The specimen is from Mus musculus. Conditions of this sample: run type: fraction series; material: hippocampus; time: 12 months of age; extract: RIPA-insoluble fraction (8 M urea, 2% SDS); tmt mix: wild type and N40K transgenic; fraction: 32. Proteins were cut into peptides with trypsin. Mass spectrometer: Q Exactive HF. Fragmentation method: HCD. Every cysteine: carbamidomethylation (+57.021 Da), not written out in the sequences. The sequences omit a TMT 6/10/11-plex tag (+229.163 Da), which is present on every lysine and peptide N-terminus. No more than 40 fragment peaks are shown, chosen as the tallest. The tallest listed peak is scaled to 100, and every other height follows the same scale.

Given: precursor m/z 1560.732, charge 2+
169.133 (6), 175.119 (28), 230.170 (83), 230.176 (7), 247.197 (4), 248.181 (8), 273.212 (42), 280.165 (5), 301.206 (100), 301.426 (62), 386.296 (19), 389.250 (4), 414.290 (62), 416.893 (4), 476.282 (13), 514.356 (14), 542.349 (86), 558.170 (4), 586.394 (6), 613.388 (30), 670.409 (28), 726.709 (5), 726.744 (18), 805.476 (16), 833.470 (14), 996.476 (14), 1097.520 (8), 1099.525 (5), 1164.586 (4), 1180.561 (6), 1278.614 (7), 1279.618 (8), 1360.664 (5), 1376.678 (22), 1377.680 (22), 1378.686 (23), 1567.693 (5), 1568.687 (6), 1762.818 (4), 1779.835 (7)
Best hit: AIQAGYSQDDECIPVM(ox)TSSNMTSTIR
Confidence: confident
Formula: C125[13C]4H211N34[15N]O48S3 | Calculated mass: 3119.4412 Da | Intensity explained: 81% | Bonds covered: 13 of 25 | Protein: Disks large-associated protein 2 (Dlgap2, Q8BJ42) | Location: 578-603 | Organism: Mus musculus
What each peak is: 301.206 [b(1)] | 542.349 [b(3)] | 230.170 [intact tag] | 414.290 [b(2)] | 273.212 [a(1)] | 613.388 [b(4)] | 670.409 [b(5)] | 175.119 [y(1)] | 1378.686 [y(13)-CH4SO 2nd isotope] | 1377.680 [y(13)-CH4SO isotope] | 1376.678 [y(13)-CH4SO] | 386.296 [a(2)] | 805.476 [a(6)] | 514.356 [a(3)] | 833.470 [b(6)] | 996.476 [y(9)] | 476.282 [y(4)] | 1097.520 [y(10)] | 1279.618 [b(10) isotope] | 1278.614 [b(10)] | 1180.561 [y(11)-CH4SO] | 1568.687 [b(12) isotope] | 1567.693 [b(12)] | 389.250 [y(3)]